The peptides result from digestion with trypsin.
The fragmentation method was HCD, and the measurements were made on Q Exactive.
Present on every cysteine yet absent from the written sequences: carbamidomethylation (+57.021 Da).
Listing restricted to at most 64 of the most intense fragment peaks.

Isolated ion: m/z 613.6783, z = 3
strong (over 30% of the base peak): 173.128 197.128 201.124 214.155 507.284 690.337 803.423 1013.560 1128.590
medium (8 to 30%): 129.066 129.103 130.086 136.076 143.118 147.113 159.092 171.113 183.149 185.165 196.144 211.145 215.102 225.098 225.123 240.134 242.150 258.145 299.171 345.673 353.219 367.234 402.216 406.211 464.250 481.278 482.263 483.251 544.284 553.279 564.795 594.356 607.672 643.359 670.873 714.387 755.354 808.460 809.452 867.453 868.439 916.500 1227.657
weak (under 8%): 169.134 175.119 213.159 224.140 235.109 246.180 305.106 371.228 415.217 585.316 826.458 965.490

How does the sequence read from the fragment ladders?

In neutral form, the 3+ precursor at m/z 613.6783 has a mass of 1838.013 Da.

y series from the C-terminal end, starting value H2O + H+ (19.018):
y1 147.113: +128.095 = K
y2 246.180: +99.067 = V
y3 406.211: +160.031 = C(+57.02)
y4 553.279: +147.068 = F
y5 690.337: +137.058 = H
y6 803.423: +113.086 = L/I
y7 916.500: +113.077 = L/I
y8 1013.560: +97.060 = P
y9 1128.590: +115.030 = D
y10 1227.657: +99.067 = V
From the final y ion to the full peptide (MH+): 611.36 = a gap, left open

The b ladder begins at 1.007 (a proton) and is read from the N-terminus:
b2 242.150: +241.143 = perhaps L/I + Q (order unknown)
b3 299.171: +57.021 = G
b ion 826.458: +527.287 = a gap, left open

From b 299.171, y 1227.657 and the neutral mass: 313.20 = a gap, left open

What the steps support is {241.143}G{313.20}VDPLLHFCVK; they leave the rest open. L is written for L/I.

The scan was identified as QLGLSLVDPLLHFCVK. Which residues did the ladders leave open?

QL accounts for the 241.143 gap (calc. 241.143).
LSL accounts for the 313.20 gap (calc. 313.200).
Peptide mass: 1838.012 Da (calculated).

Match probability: 99%
Matched peaks: {"507.28": "y8++", "1013.56": "y8+", "214.16": "a2+", "201.12": "internal-LS", "173.13": "internal-LS-CO", "690.34": "y5+", "803.42": "y6+", "1128.59": "y9+", "808.46": "b8-H2O+", "714.39": "y12++", "129.10": "y1-H2O+", "553.28": "y4+", "183.15": "internal-PL-CO", "147.11": "y1+", "242.15": "b2+", "143.12": "internal-LG-CO", "258.15": "internal-GLS", "211.15": "internal-PL", "564.80": "y9++", "185.17": "internal-LV-CO", "225.12": "b2-NH3+", "594.36": "b6-H2O+", "1227.66": "y10+", "406.21": "y3+", "130.09": "y1-NH3+", "607.67": "parent-H2O+++", "402.22": "y6++", "171.11": "internal-LG", "240.13": "internal-GLS-H2O", "215.10": "internal-VD", "299.17": "b3+", "916.50": "y7+", "482.26": "b5-NH3+", "670.87": "y11++", "345.67": "y5++", "481.28": "b5-H2O+", "246.18": "y2+", "224.14": "b2-H2O+", "415.22": "internal-SLVD", "213.16": "internal-LV", "826.46": "b8+", "371.23": "internal-LGLS"}